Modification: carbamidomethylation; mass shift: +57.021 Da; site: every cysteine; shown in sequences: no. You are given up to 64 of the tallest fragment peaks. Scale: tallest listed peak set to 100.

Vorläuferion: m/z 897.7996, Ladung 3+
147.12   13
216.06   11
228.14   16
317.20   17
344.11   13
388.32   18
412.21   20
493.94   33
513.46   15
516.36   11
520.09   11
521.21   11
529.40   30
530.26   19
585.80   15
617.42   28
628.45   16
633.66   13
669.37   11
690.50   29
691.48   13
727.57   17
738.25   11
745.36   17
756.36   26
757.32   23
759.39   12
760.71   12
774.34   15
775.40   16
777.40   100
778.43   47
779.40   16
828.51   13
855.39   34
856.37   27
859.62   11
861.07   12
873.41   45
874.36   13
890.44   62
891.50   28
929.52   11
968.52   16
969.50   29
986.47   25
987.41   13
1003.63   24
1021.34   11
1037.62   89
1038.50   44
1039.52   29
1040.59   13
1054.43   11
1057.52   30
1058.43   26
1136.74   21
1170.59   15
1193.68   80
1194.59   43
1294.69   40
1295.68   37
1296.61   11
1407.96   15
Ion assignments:
147.12  y1 +K
317.20  y3 +AV
388.32  y4 +A
516.36  y5 +Q
617.42  y6 +T
777.40  y7 +C
890.44  y8 +L
1037.62  y9 +F
1136.74  y10 +V
1193.68  y11 +G
1294.69  y12 +T
216.06  b2 +QS
344.11  b3 +Q
774.34  b6 +WDE
873.41  b7 +V
986.47  b8 +I
493.94  b8 2+
1057.52  b9 +A
529.40  b9 2+
1170.59  b10 +L
228.14  y2-H2O
759.39  y7-H2O
756.36  b6-H2O
855.39  b7-H2O
968.52  b8-H2O
969.50  b8-NH3
690.50  b12-H2O 2+
874.36  b7 M+1
891.50  y8 M+1
987.41  b8 M+1
1038.50  y9 M+1
1194.59  y11 M+1
1295.68  y12 M+1
Peptide candidates:
* QSQWDEVIALNLTGVFLCTQAAVK (prob. 99%)
PTMs: only the fixed ones
Molecular formula: C120H191N31O37S
Mass error: +1.2 ppm

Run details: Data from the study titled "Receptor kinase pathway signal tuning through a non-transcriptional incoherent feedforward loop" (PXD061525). The sample derives from Arabidopsis thaliana. Enzyme: trypsin. Tandem mass spectra were obtained on Orbitrap Fusion. Expect fragment mass errors of up to 0.5 m/z.